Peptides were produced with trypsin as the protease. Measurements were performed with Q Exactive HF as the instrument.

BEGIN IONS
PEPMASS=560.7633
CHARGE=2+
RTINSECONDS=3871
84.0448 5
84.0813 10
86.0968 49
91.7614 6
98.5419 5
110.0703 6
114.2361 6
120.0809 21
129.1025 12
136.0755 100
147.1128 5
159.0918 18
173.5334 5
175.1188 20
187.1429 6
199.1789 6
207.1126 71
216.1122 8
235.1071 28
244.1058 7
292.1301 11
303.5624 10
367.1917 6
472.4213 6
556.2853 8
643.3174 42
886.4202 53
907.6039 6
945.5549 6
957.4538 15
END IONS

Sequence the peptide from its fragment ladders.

A neutral mass of 1119.512 Da follows from the precursor at m/z 560.7633 with charge 2+.

y-ion series, C-terminus onward, starting at 19.018 (water plus a proton):
y1 175.1188: +156.1010 = R
y? 556.2853: +381.1665 = a gap, not read here
y? 643.3174: +87.0321 = S
y? 886.4202: +243.1028 = possibly D + K, or D + Q, or E + N, or G + W
y? 957.4538: +71.0336 = A
The gap from the last y ion to the whole peptide (MH+) is 163.07, which corresponds to Y

b ions read from the N-terminal end; the starting point is a proton (1.007):
b2 235.1071: +234.0998 = possibly A + Y, or F + S, or H + P
b3 292.1301: +57.0230 = G

b 292.1301 plus y 643.3174 differs from the neutral mass plus two protons by 186.08 = W

Sequence with mass gaps: YAGWS[gap 381.1665]R.

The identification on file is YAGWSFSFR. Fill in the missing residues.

FSF weighs 381.169, for the gap of 381.1665.
The whole peptide comes to 1119.514 Da, against 1119.512 measured.

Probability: 99%
What each peak is:
| m/z | ion |
|---|---|
| 120.08 | immonium F |
| 136.08 | immonium Y |
| 159.09 | immonium W |
| 175.12 | y1 |
| 207.11 | a2 |
| 216.11 | internal-GW-CO |
| 235.11 | b2 |
| 244.11 | internal-GW |
| 292.13 | b3 |
| 556.29 | y4 |
| 643.32 | y5 |
| 886.42 | y7 |
| 957.45 | y8 |